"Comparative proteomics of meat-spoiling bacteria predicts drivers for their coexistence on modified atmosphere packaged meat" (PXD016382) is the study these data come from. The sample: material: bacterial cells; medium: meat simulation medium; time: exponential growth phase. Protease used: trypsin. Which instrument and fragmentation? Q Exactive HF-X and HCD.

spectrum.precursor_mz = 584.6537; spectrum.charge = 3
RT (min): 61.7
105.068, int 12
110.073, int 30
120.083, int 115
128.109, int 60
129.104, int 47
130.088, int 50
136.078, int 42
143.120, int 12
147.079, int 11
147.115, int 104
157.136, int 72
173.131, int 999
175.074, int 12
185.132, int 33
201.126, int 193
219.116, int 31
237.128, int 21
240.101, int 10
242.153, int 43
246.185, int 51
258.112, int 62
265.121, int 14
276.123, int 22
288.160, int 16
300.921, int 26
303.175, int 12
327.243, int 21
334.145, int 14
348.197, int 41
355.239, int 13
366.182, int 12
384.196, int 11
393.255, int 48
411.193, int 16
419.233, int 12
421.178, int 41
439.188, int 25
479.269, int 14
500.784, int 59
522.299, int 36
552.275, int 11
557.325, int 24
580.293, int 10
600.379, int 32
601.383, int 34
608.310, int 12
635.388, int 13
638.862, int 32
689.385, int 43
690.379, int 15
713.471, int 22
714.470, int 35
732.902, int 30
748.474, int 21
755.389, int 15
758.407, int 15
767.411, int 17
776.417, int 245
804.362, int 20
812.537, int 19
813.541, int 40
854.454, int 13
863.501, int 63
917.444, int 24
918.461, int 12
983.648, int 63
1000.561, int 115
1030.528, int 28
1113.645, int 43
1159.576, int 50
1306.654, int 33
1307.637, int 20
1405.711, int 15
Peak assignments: immonium H 110.073 | immonium F 120.083 | y1-18 129.104 | y1-17 130.088 | immonium Y 136.078 | internal SS-28 147.079 | y1 147.115 | a2 173.131 | internal SS 175.074 | b2 201.126 | internal TY-28 237.128 | y2 246.185 | internal SST-18 258.112 | internal TY 265.121 | internal SST 276.123 | b3 288.160 | internal LHD 366.182 | y3 393.255 | internal SSTY 439.188 | internal LHDL 479.269 | y8^2 500.784 | y4 522.299 | y9^2 557.325 | y5 635.388 | y10^2 638.862 | y11^2 689.385 | y12^2 732.902 | y6 748.474 | y13-18^2 767.411 | y13^2 776.417 | y7 863.501 | y8 1000.561 | y9 1113.645
Proposed sequence: SISSTYLHDLIEFVK
Match confidence: 0.99
Not ruled out: nothing close
Formula: C81H126N18O25 | Precursor mass error: +14.3 ppm | Bond coverage: 13 of 14 | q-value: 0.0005 | Protein: Glucose-6-phosphate isomerase (pgi, A0A1D2LA04) | Species: Brochothrix thermosphacta | Measured neutral mass: 1750.939 Da | Specificity: one end was not made by the enzyme